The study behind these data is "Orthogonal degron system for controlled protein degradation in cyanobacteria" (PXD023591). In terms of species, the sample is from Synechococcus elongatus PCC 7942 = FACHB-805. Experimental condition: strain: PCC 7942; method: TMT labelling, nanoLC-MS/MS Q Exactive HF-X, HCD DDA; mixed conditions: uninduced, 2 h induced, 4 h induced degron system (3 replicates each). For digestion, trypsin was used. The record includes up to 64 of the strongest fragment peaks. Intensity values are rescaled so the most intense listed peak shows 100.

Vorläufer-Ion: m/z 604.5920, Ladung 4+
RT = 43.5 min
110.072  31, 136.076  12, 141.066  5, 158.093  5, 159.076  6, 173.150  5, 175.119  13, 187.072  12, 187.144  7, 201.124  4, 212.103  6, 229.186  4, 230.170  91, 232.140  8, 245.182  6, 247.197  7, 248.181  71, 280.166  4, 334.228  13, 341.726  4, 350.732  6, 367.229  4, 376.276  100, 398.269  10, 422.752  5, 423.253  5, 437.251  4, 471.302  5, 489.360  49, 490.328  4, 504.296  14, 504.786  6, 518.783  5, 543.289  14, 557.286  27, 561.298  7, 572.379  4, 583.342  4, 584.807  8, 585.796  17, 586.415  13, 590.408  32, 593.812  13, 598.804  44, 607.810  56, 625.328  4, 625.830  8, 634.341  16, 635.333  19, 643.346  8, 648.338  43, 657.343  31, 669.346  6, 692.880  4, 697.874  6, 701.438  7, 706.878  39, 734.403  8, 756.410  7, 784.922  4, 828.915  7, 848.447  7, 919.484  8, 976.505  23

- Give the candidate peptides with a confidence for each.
  (+229.16)-YQGGVNAGHTVVVGEQTLK(+229.16)
P(correct): 99%

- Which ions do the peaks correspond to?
  110.072 is Imm-H, 136.076 is Imm-Y, 159.076 is internal-GE-CO, 187.072 is internal-GE, 201.124 is internal-TV, 230.170 is cleaved tag, 245.182 is y2²⁺, 350.732 is y4-H2O²⁺, 376.276 is y1, 437.251 is internal-HTVV, 489.360 is y2, 557.286 is b9²⁺, 590.408 is y3, 598.804 is b10-H2O²⁺, 607.810 is b10²⁺, 635.333 is b4, 648.338 is b11-H2O²⁺, 657.343 is b11²⁺, 697.874 is b12-H2O²⁺, 701.438 is y4-NH3, 706.878 is b12²⁺, 734.403 is b5, 756.410 is b13²⁺, 784.922 is b14²⁺, 848.447 is b6, 919.484 is b7, 976.505 is b8

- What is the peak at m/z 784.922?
  m/z 784.922 is b14²⁺: the first 14 residues (YQGGVNAGHTVVVG), charge 2+.

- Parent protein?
  Adenylosuccinate synthetase (purA, Q31KI0), residues 33 to 51 (other genes whose proteins hold it: 1).

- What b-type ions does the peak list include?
  b4, b5, b6, b7, b8, b9, b10, b11, b12, b13 and b14.

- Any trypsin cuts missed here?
  No site was missed.